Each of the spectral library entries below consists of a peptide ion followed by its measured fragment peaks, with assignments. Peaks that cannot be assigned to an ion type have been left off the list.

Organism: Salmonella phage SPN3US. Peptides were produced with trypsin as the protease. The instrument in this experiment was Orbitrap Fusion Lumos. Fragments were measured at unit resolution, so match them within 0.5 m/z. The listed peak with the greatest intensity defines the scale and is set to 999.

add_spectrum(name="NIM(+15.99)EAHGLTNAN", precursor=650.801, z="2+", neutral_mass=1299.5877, mz_values=[110.1,133.1,186.1,200.2,204.1,228.1,375.3,476.4,504.4,642.0,769.5,882.4,965.6,983.4,1056.5,1073.5,1097.5], intensity_values=[84,458,133,999,245,237,75,74,70,269,102,145,78,68,68,84,116], label=["imm. H","y1","y2-H2O","a2","y2","b2","b3","a4","b4","precursor-H2O++","b7","b8","b9-H2O","b9","y10-NH3","y10","b10"])
Conf.: 99%